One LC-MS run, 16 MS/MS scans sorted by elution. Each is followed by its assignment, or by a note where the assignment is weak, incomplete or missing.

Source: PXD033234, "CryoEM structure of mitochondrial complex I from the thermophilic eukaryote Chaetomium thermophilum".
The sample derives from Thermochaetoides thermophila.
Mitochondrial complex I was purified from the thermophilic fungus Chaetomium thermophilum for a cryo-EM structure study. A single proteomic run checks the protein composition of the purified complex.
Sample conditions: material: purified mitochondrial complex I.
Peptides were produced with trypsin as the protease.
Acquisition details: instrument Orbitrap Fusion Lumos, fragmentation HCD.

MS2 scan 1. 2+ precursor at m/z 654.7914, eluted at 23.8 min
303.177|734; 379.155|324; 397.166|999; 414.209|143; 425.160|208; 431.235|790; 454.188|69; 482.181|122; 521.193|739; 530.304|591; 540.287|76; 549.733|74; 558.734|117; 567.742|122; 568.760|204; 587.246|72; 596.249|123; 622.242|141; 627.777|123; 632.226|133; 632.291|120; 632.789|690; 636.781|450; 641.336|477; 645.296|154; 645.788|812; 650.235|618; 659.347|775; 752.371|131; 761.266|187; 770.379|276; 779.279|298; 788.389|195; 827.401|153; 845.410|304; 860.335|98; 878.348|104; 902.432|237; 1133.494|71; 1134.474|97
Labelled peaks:
303.177  y3+
431.235  y4+
530.304  y5+
659.347  y6+
788.389  y7+
845.410  y8+
902.432  y9+
521.193  b6+
650.235  b7+
779.279  b8+
878.348  b9+
414.209  y4-NH3+
641.336  y6-H2O+
770.379  y7-H2O+
827.401  y8-H2O+
567.742  y11-H2O++
596.249  y12-H2O++
632.226  b7-H2O+
761.266  b8-H2O+
860.335  b9-H2O+
622.242  a7+
645.788  precursor-H2O++
Likeliest peptide: VGPEGGEEVQGAR plus an aluminium ion in place of three protons (+23.958 Da), site not determined
Probability correct: 90%
Alternative assignments: none found
From protein: NADH-ubiquinone oxidoreductase-like protein (CTHT_0029890, G0S8H4)
Species: Chaetomium thermophilum

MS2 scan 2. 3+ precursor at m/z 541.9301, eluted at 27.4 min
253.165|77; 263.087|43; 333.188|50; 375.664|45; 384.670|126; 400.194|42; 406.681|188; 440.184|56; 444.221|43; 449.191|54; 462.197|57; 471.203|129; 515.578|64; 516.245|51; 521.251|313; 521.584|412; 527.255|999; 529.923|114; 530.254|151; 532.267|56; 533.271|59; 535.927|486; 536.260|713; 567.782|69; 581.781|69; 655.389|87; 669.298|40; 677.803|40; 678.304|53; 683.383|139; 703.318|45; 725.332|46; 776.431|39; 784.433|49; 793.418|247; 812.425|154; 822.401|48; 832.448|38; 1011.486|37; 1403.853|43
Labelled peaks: -
Likeliest peptide: not identified

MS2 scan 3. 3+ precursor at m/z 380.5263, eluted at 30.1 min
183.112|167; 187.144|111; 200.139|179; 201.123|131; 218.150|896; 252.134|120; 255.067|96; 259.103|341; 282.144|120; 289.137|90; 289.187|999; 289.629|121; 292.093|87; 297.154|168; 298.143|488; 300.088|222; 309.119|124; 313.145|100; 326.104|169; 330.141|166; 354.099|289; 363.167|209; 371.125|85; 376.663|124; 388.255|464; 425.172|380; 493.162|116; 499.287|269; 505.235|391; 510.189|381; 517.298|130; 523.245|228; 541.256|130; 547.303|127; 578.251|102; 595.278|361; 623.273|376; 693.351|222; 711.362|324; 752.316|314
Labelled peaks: -
Likeliest peptide: no reliable match

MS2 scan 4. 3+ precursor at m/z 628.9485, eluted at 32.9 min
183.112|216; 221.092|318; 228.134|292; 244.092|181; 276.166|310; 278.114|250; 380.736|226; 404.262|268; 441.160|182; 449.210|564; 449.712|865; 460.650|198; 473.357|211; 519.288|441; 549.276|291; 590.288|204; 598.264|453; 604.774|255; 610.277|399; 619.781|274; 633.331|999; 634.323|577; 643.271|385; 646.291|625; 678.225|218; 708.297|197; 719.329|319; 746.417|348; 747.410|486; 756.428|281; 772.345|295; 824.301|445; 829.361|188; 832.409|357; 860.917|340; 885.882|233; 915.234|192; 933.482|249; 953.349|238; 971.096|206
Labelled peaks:
276.166  y2+
404.262  y3+
519.288  y4+
633.331  y5+
746.417  y6+
829.361  y13++
228.134  b2+
824.301  b7+
953.349  b8+
678.225  b6-NH3+
Likeliest peptide: LNDDVNEEWINDKTR with an aluminium ion in place of three protons (+23.958 Da) (unlocalised)
Probability correct: 90%
Alternative assignments: none found
From protein: NADH-ubiquinone oxidoreductase 78 kDa subunit, mitochondrial (CTHT_0005960, G0RYA1)
Species: Chaetomium thermophilum

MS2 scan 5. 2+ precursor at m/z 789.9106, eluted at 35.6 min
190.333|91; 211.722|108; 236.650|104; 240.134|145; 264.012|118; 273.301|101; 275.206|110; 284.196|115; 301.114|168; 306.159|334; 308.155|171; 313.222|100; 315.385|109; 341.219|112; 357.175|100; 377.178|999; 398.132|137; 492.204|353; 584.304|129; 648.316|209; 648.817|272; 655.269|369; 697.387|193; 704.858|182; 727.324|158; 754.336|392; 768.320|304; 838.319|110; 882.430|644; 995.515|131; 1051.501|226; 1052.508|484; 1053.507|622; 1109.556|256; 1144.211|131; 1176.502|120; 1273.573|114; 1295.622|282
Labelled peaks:
377.178  y3+
492.204  y4+
655.269  y5+
754.336  y6+
882.430  y7+
995.515  y8+
1109.556  y9+
1295.622  y11+
648.316  y11++
704.858  y12++
284.196  b3+
341.219  b4+
584.304  b6+
697.387  b7+
313.222  a4+
301.114  internal-GEN
357.175  internal-ENI
648.817  y11++ M+1
Likeliest peptide: GLLGENIKVYN[Deamidated]SDR
Probability correct: 99%
Alternative assignments: none found
Intensity explained: 57%
From protein: NADH dehydrogenase [ubiquinone] 1 alpha subcomplex subunit 13 (CTHT_0049240, G0SB83)
Species: Chaetomium thermophilum

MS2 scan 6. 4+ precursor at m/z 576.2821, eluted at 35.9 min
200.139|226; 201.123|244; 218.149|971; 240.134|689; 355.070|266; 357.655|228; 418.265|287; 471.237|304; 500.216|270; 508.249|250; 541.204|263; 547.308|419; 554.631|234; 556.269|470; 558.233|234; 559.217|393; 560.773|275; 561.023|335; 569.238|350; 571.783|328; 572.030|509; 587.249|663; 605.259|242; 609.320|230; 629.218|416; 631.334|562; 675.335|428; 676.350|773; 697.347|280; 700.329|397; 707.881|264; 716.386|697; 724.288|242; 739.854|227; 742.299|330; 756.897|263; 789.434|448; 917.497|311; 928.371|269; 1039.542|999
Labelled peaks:
218.149  y2+
418.265  y4+
547.308  y5+
676.350  y6+
789.434  y7+
917.497  y8+
631.334  y11++
716.386  y13++
629.218  b5+
742.299  b6+
928.371  b8+
200.139  y2-H2O+
201.123  y2-NH3+
707.881  y13-NH3++
240.134  b2-H2O+
724.288  b6-H2O+
571.783  precursor-H2O++++
572.030  precursor-NH3++++
Likeliest peptide: EKMESLEGLTDKQIEETVAK with an aluminium ion in place of three protons (+23.958 Da) (unlocalised)
Probability correct: 90%
Alternative assignments: none found
From protein: NADH dehydrogenase-like protein (CTHT_0014320, G0S1P3)
Species: Chaetomium thermophilum

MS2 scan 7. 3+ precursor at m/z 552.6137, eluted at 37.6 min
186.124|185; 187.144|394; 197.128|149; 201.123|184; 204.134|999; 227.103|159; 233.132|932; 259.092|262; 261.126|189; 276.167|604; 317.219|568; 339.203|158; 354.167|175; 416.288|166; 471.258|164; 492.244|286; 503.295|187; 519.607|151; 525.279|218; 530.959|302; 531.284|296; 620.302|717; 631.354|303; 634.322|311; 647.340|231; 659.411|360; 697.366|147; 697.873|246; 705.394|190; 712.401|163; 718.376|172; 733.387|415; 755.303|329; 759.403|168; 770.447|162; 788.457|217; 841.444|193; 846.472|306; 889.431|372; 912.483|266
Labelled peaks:
204.134  y2+
317.219  y3+
416.288  y4+
659.411  y7+
788.457  y8+
261.126  b2+
755.303  b7+
186.124  y2-H2O+
770.447  y8-H2O+
197.128  b2-CH4SO+
233.132  a2+
531.284  precursor-CH4SO+++
Likeliest peptide: M[Oxidation]IVENAGLEGSVVIGK with an aluminium ion in place of three protons (+23.958 Da) (unlocalised)
Probability correct: 40%
Alternative assignments: none found

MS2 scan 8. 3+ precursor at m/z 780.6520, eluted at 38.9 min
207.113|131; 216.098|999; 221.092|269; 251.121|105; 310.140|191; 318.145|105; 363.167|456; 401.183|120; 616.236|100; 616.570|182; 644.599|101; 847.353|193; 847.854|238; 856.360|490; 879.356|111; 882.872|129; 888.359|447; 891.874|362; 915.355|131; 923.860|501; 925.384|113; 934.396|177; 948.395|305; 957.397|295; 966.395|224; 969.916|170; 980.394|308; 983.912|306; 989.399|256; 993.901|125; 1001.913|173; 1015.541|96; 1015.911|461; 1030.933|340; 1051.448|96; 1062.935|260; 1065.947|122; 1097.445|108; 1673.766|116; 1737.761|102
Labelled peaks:
310.140  y3+
888.359  y16++
989.399  y18++
1062.935  y19++
216.098  b2+
363.167  b3+
923.860  b16++
980.394  b17++
1015.911  b18++
1097.445  b19++
856.360  y16-CH4SO++
879.356  y16-H2O++
957.397  y18-CH4SO++
1030.933  y19-CH4SO++
221.092  internal-YG
401.183  internal-EDR
Likeliest peptide: TNFMAPGM[Oxidation]EEDRPMGQIAYGA with a calcium ion in place of two protons (+37.947 Da) (unlocalised)
Probability correct: 20%
Alternative assignments: TNFMAPGMEEDRPM[Oxidation]GQIAYGA, carrying a calcium ion in place of two protons (+37.947 Da) at an undetermined site, 20%
The doubt is over which residue is modified.

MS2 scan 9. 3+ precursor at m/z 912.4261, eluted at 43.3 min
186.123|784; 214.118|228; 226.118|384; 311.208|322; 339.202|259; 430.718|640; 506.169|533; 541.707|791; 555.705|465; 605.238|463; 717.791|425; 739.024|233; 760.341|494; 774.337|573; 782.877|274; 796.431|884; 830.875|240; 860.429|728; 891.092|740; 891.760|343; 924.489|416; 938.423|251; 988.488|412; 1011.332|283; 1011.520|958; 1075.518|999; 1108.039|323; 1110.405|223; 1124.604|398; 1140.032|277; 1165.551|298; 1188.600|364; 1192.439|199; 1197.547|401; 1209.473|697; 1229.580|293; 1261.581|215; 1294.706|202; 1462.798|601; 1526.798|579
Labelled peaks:
860.429  y7+
430.718  y7++
988.488  y9+
1075.518  y10+
1188.600  y11+
1526.798  y15+
1140.032  y22++
1197.547  y23++
1261.581  y24++
214.118  b2+
1011.332  b9+
1110.405  b10+
1209.473  b11+
796.431  y7-CH4SO+
924.489  y9-CH4SO+
1011.520  y10-CH4SO+
1124.604  y11-CH4SO+
1294.706  y13-CH4SO+
1462.798  y15-CH4SO+
1108.039  y22-CH4SO++
1165.551  y23-CH4SO++
1229.580  y24-CH4SO++
1192.439  b11-NH3+
186.123  a2+
891.092  precursor-CH4SO+++
226.118  internal-PAG
339.202  internal-PAGL
Likeliest peptide: NVQDGSEENVVPAGLISGAPM[Oxidation]ELQAR plus a calcium ion in place of two protons (+37.947 Da), site not determined
Probability correct: 40%
Alternative assignments: none found

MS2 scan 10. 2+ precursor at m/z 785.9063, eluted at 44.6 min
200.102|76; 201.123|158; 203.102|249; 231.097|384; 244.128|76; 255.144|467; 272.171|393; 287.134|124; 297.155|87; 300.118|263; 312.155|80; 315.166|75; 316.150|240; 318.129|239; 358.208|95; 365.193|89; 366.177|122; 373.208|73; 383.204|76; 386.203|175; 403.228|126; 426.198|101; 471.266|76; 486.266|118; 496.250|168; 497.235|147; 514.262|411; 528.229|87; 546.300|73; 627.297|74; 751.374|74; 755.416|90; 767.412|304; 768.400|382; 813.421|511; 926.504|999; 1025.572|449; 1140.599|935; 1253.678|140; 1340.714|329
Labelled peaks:
546.300  y5+
813.421  y8+
926.504  y9+
1025.572  y10+
1140.599  y11+
1253.678  y12+
1340.714  y13+
231.097  b2+
318.129  b3+
471.266  y4-H2O+
300.118  b3-H2O+
528.229  b5-H2O+
627.297  b6-H2O+
203.102  a2+
201.123  internal-SI
297.155  internal-SNI-H2O
315.166  internal-SNI
316.150  internal-SID
Likeliest peptide: TESIDVLD[Dehydrated]GLGSNIR
Probability correct: 65%
Alternative assignments: TESIDVLDGLGS[Dehydrated]NIR, 20%
The doubt is over which residue is modified.
From protein: NADH-ubiquinone oxidoreductase 78 kDa subunit, mitochondrial (CTHT_0005960, G0RYA1)
Species: Chaetomium thermophilum

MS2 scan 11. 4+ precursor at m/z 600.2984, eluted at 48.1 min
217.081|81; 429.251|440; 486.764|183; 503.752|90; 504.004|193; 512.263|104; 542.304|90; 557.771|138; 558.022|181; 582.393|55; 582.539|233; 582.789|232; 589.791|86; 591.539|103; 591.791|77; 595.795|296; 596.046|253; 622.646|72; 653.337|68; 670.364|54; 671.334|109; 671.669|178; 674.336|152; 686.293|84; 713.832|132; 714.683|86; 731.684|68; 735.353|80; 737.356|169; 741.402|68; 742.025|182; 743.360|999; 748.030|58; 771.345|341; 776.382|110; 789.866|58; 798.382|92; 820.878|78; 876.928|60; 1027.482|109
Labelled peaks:
429.251  y7++
486.764  y8++
798.382  y13++
671.334  y17+++
743.360  y19+++
557.771  y19++++
776.382  y20+++
582.539  y20++++
542.304  y4-NH3+
670.364  y5-NH3+
741.402  y6-NH3+
789.866  y13-NH3++
595.795  precursor-H2O++++
596.046  precursor-NH3++++
217.081  internal-SE
558.022  y19++++ M+1
582.789  y20++++ M+1
671.669  y17+++ M+1
Likeliest peptide: AVSEFLGVPLPYDDVAQLRDR with a calcium ion in place of two protons (+37.947 Da) (unlocalised)
Probability correct: 40%
Alternative assignments: none found

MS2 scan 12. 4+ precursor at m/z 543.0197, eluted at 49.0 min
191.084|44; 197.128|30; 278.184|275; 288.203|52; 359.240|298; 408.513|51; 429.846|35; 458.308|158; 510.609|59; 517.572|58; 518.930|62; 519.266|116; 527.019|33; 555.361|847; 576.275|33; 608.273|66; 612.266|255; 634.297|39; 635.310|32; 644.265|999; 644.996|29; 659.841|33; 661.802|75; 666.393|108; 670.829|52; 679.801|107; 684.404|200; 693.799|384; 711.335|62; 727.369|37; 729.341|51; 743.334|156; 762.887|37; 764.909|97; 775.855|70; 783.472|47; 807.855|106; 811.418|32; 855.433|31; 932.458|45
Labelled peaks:
288.203  y2+
359.240  y3+
458.308  y4+
555.361  y5+
278.184  y5++
684.404  y6+
783.472  y7+
635.310  y11++
670.829  y12++
727.369  y13++
762.887  y14++
811.418  y15++
666.393  y6-H2O+
191.084  a2+
527.019  precursor-CH4SO++++
197.128  internal-PV
Likeliest peptide: M[Oxidation]AEISPALAAYDVVEPVALR plus a calcium ion in place of two protons (+37.947 Da), site not determined
Probability correct: 90%
Alternative assignments: none found
From protein: NADH-ubiquinone oxidoreductase 78 kDa subunit, mitochondrial (CTHT_0005960, G0RYA1)
Species: Chaetomium thermophilum

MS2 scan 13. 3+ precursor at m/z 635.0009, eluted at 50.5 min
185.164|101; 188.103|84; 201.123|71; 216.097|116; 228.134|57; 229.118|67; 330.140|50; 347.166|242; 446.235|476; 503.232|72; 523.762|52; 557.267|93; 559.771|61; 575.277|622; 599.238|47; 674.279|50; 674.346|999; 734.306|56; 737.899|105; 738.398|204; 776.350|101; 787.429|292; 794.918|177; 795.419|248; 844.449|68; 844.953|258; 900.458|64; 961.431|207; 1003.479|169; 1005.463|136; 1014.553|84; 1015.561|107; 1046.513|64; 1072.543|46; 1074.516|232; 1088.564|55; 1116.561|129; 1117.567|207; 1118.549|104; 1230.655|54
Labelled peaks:
347.166  y3+
446.235  y4+
575.277  y5+
674.346  y6+
787.429  y7+
1014.553  y10+
737.899  y14++
794.918  y15++
844.449  y16++
216.097  b2+
776.350  b7+
1003.479  b10+
1116.561  b11+
330.140  y3-NH3+
557.267  y5-H2O+
188.103  a2+
1088.564  a11+
201.123  internal-TV
228.134  internal-IGG
229.118  internal-VE
795.419  y15++ M+1
1015.561  y10+ M+1
Likeliest peptide: NTVNPDIIGGLIVEVGDR with a sodium ion in place of a proton (+21.982 Da) (unlocalised)
Probability correct: 90%
Alternative assignments: none found
From protein: ATP synthase subunit 5, mitochondrial (CTHT_0005850, G0RY90)
Species: Chaetomium thermophilum

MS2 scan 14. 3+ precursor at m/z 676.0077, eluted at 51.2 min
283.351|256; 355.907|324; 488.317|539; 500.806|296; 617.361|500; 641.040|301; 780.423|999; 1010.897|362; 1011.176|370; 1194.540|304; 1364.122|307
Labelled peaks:
488.317  y4+
617.361  y5+
780.423  y6+
Likeliest peptide: SPNEQVFPAGAFYESILR picked at isotope +1
Probability correct: 60%
Alternative assignments: none found

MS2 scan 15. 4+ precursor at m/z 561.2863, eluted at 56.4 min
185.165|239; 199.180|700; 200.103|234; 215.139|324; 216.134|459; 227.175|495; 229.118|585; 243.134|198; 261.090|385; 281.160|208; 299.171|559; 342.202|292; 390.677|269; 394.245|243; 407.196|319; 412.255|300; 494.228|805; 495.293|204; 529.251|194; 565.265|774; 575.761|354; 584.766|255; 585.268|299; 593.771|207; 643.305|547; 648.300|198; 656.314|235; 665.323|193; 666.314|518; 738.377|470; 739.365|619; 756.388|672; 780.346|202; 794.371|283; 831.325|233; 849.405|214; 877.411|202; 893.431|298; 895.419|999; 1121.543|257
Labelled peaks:
407.196  y3+
494.228  y4+
565.265  y5+
666.314  y6+
794.371  y8+
895.419  y9+
200.103  b2+
299.171  b3+
412.255  b4+
780.346  b7+
893.431  b8+
1121.543  b10+
261.090  y2-H2O+
648.300  y6-H2O+
877.411  y9-H2O+
281.160  b3-H2O+
394.245  b4-H2O+
495.293  b5-H2O+
199.180  internal-II-CO
215.139  internal-IT
216.134  internal-SK
227.175  internal-II
229.118  internal-VE
243.134  internal-EI
342.202  internal-LVE
Likeliest peptide: QAVITNELVEIITGATASKEM plus an aluminium ion in place of three protons (+23.958 Da), site not determined
Probability correct: 90%
Alternative assignments: none found
From protein: ATP synthase subunit gamma (CTHT_0057740, G0SCM3)
Species: Chaetomium thermophilum

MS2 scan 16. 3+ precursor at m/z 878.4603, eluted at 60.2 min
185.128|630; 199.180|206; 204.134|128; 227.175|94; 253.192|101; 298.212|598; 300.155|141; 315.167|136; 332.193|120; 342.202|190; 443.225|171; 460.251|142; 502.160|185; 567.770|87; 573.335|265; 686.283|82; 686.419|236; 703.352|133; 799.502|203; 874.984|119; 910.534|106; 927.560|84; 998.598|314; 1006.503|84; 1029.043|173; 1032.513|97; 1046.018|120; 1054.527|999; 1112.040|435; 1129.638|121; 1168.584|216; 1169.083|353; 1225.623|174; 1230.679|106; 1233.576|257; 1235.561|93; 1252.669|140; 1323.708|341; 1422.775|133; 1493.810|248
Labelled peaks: -
Likeliest peptide: unassigned